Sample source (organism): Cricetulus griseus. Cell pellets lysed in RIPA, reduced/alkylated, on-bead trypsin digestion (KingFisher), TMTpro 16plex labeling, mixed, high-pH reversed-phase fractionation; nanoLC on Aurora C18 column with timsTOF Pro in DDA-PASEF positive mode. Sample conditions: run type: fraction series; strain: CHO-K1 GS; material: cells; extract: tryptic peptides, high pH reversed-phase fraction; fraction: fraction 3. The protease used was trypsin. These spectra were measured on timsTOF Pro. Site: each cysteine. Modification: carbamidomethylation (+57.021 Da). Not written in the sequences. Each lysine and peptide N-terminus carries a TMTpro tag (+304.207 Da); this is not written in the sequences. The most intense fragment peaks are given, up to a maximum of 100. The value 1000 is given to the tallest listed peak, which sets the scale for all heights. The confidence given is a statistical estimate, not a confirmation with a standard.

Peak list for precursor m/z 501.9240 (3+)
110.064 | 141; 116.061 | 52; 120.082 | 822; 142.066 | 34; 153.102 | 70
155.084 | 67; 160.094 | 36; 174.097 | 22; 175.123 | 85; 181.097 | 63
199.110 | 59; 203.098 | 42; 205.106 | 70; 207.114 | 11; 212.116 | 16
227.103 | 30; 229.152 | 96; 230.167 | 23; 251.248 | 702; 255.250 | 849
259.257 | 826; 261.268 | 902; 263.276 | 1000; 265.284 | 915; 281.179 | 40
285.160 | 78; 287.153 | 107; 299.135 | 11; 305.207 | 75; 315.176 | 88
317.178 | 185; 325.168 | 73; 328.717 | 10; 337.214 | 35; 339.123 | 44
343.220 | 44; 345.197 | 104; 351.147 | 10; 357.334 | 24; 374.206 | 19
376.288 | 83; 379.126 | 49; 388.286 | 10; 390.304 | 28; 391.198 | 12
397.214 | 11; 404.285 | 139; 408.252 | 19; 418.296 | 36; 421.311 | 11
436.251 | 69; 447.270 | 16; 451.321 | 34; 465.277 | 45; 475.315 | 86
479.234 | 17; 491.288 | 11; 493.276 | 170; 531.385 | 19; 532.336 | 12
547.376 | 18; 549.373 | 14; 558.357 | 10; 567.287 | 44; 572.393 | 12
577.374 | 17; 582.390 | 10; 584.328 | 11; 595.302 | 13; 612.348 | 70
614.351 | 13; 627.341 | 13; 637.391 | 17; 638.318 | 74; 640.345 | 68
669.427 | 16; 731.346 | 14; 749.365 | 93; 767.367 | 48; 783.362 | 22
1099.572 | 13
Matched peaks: y5 at 567.287, y6 +A at 638.318, y7 +E at 767.367, b1 +M at 436.251, b2 +G at 493.276, b3 +F at 640.345, y7-H2O at 749.365, a2 at 465.277, a3 at 612.348, immonium F at 120.082
Candidate: MGFPEAASSFR (confidence 0.98)
Monoisotopic mass: 1502.7512 Da | Precursor mass error: -0.7 ppm | Matched intensity: 16% | Organism: Cricetulus griseus | Neutral mass: 1502.750 Da